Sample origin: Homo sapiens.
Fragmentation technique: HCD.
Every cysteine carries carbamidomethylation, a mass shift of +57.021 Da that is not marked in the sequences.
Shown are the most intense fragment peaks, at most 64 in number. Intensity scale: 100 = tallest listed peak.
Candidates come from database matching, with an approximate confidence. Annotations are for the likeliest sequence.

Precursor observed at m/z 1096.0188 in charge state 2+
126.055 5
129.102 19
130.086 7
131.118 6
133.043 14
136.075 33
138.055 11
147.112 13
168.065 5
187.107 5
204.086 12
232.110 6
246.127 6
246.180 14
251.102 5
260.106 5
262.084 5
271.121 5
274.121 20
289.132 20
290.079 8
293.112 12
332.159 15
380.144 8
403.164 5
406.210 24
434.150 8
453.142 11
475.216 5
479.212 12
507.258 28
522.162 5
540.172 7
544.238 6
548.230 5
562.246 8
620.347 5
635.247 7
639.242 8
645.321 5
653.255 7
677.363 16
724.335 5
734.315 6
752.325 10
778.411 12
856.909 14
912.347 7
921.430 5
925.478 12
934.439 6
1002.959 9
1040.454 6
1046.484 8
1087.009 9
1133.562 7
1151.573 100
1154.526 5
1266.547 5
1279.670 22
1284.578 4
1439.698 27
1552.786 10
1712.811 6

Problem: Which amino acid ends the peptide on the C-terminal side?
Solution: K, that is, lysine.

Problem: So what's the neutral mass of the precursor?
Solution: That works out to 2190.023 Da: (m/z − 1.00728) × 2.

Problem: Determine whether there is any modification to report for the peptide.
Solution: None.

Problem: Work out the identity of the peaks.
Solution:
* 147.112 = y1 +K
* 246.180 = y2 +V
* 406.210 = y3 +C
* 507.258 = y4 +T
* 620.347 = y5 +L
* 677.363 = y6 +G
* 778.411 = y7 +T
* 925.478 = y8 +F
* 1151.573 = y10 +PE
* 1279.670 = y11 +K
* 1439.698 = y12 +C
* 1552.786 = y13 +L
* 1712.811 = y14 +C
* 856.909 = y14²⁺
* 921.430 = y15²⁺ +E
* 1002.959 = y16²⁺ +Y
* 1046.484 = y17²⁺ +S
* 187.107 = b2 +VS
* 479.212 = b4 +YE
* 639.242 = b5 +C
* 752.325 = b6 +L
* 1040.454 = b8 +CK
* 1266.547 = b10 +PE
* 129.102 = y1-H2O
* 130.086 = y1-NH3
* 1133.562 = y10-H2O
* 332.159 = b3-H2O
* 734.315 = b6-H2O
* 724.335 = a6
* 1087.009 = parent-H2O²⁺
* 232.110 = int CV-CO
* 246.127 = int CL-CO
* 251.102 = int SY
* 260.106 = int CV
* 262.084 = int TC
* 274.121 = int CL
* 289.132 = int CK
* 290.079 = int EC
* 293.112 = int YE
* 380.144 = int SYE
* 403.164 = int ECL
* 434.150 = int CLC
* 453.142 = int YEC
* 475.216 = int PEFT
* 540.172 = int SYEC
* 562.246 = int CLCK
* 645.321 = int PEFTGL
* 133.043 = immonium C(cam)
* 136.075 = immonium Y

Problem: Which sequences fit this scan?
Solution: VSYECLCKPEFTGLTCVK
Conf.: 99%